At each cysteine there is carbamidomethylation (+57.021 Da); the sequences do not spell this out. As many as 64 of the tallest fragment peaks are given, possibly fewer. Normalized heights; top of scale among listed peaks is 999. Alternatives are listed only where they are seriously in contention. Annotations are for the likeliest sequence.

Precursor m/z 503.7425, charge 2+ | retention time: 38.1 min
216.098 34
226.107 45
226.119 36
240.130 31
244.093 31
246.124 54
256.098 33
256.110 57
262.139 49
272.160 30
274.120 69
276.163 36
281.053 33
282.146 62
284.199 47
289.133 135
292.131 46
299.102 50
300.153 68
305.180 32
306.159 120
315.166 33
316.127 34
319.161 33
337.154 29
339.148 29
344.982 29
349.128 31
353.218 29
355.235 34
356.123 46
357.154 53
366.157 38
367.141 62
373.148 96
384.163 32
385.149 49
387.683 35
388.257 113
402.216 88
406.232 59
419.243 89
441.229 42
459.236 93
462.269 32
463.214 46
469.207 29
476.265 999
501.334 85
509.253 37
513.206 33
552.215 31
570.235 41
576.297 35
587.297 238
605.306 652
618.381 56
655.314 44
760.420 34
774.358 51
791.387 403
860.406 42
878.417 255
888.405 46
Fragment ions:
b2	216.098
int. SW-CO	246.124
int. SW-H2O	256.110
int. SW	274.120
int. EGL-H2O	282.146
y2-NH3	289.133
int. EGL	300.153
y2	306.159
int. WE	316.127
int. WEG	373.148
b3-H2O	384.163
b3-NH3	385.149
y6-NH3 2+	387.683
y3-NH3	402.216
y3	419.243
y4-NH3	459.236
y4	476.265
b4-H2O	513.206
b5-H2O	570.235
y5-H2O	587.297
y5	605.306
y6-NH3	774.358
y6	791.387
y7-H2O	860.406
y7	878.417
Suggested sequence: QSWEGLMR
Conf.: 99%
Modified residues: none
Chemical formula: C43H67N13O13S
Matched intensity: 70%
Bonds covered: 6 of 7
Order not fixed by the main ion series: M7-R8

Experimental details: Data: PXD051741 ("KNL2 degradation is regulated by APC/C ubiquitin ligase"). Sampled organism(s): Arabidopsis thaliana. The proteins were cleaved with trypsin. Acquisition instrument: maXis.